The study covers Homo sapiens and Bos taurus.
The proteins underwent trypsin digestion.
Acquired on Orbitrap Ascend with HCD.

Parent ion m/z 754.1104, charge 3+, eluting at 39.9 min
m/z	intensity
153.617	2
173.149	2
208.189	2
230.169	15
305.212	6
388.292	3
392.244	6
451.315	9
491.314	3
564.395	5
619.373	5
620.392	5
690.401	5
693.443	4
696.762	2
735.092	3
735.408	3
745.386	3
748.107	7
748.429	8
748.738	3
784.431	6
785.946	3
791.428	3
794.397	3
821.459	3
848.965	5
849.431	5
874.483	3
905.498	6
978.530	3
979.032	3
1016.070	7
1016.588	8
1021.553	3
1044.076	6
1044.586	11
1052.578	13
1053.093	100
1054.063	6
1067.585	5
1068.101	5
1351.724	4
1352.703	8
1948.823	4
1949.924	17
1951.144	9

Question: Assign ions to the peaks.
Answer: 305.212 -> intact tag, 392.244 -> b1, 451.315 -> y1, 491.314 -> b2, 564.395 -> y2, 619.373 -> b3, 620.392 -> y5++, 690.401 -> b4, 693.443 -> y3, 748.107 -> precursor-H2O+++, 748.429 -> precursor-NH3+++, 784.431 -> b9++, 848.965 -> b10++, 874.483 -> b6-H2O, 905.498 -> b11++, 1021.553 -> b7

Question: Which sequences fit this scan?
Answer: [+304.2071]-SVQATTENK[+304.2071]ELK[+304.2071], 99%

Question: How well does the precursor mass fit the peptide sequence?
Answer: We calculate m/z 754.1158, so the error is -7.2 ppm.

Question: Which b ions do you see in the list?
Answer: b1, b2, b3, b4, b7, b9, b10 and b11.